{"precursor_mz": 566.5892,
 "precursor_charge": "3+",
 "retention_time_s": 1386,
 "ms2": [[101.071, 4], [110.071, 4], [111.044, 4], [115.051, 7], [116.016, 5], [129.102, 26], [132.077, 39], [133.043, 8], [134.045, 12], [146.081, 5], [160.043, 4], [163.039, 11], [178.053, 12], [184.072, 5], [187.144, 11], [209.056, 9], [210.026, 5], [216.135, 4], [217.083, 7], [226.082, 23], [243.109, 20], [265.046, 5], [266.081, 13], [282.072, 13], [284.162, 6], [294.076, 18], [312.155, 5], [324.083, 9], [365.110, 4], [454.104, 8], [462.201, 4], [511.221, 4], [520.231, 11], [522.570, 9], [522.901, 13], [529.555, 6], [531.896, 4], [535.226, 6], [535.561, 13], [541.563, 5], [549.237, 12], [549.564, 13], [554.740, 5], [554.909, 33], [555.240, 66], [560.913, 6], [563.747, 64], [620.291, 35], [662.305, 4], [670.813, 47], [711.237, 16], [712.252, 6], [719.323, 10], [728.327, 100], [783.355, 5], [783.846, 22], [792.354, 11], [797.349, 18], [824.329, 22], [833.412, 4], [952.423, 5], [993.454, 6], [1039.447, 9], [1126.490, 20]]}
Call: NQDTISSKLKEC[+57.0215]C[+57.0215]D
Confidence: near certain, 99%
Alternatives: none
PTMs: carbamidomethylation on C12 and carbamidomethylation on C13
Formula: C66H112N20O28S2
Theoretical neutral mass: 1696.7396 Da
Matched intensity: 60%
Backbone bonds with an ion: 11 of 13
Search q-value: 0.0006
Source protein: Albumin (ALB, P02769)
Location: 290-303
Annotated peaks: 134.045 [y1]; 294.076 [y2]; 454.104 [y3]; 824.329 [y6]; 952.423 [y7]; 1039.447 [y8]; 520.231 [y8²⁺]; 1126.490 [y9]; 563.747 [y9²⁺]; 620.291 [y10²⁺]; 670.813 [y11²⁺]; 728.327 [y12²⁺]; 792.354 [y13²⁺]; 243.109 [b2]; 511.221 [y8-H2O²⁺]; 554.740 [y9-H2O²⁺]; 662.305 [y11-NH3²⁺]; 719.323 [y12-H2O²⁺]; 783.355 [y13-H2O²⁺]; 783.846 [y13-NH3²⁺]; 226.082 [b2-NH3]; 555.240 [b5-NH3]; 560.913 [p-NH3³⁺]; 216.135 [SK internal]; 217.083 [DT internal]; 101.071 [immonium Q]; 133.043 [immonium C(cam)]

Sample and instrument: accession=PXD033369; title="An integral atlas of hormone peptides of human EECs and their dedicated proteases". The sample was taken from Homo sapiens. Human ileum-derived organoids with doxycycline-inducible NEUROG3 were differentiated into enteroendocrine cells to study prohormone processing. CRISPR-Cas9 knockouts of hormone-processing proteases (PCSK1, PCSK2, PCSK1/PCSK2, CPE, CPB1 and others) were compared with parental and wild-type sibling clones by peptidomics of intracellular lysates and stimulated secretomes, in technical triplicates. Sample details: genotype: CPE knockout. No protease digestion was performed before the peptides were measured. Acquired on Orbitrap Exploris 480.